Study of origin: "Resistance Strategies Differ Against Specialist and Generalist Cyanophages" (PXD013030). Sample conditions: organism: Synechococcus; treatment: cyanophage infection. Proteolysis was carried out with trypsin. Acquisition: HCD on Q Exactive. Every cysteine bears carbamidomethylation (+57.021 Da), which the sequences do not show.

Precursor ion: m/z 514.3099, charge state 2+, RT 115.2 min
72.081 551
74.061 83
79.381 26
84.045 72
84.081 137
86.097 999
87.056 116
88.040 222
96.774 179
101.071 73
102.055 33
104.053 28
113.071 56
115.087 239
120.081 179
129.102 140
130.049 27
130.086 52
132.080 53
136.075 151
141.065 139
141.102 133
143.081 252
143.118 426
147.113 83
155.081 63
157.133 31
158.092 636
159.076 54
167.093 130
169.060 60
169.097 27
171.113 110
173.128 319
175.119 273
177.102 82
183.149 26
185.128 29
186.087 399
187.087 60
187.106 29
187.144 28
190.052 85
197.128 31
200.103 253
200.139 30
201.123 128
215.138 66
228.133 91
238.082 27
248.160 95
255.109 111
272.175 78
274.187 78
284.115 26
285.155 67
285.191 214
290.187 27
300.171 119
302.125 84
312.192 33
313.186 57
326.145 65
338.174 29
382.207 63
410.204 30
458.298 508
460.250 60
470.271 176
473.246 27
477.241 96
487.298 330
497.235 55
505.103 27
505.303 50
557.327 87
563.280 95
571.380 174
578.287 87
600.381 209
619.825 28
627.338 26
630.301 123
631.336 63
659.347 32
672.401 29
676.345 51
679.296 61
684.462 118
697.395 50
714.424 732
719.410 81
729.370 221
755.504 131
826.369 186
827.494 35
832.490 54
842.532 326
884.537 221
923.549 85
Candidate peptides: {"NASAILPLTK": "almost certain"}
Monoisotopic mass: 1026.6073 Da
Precursor mass error: -2.0 ppm
Explained intensity: 32%
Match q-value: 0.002
Neutral mass: 1026.605 Da
Peaks accounted for:
147.113 → y1
248.160 → y2
458.298 → y4
571.380 → y5
684.462 → y6
755.504 → y7
842.532 → y8
186.087 → b2
129.102 → y1-H2O
130.086 → y1-NH3
169.060 → b2-NH3
255.109 → b3-H2O
326.145 → b4-H2O
87.056 → a1
158.092 → a2
505.303 → precursor-H2O^2
312.192 → int PLT
74.061 → imm. T
84.081 → imm. K-NH3
86.097 → imm. L/I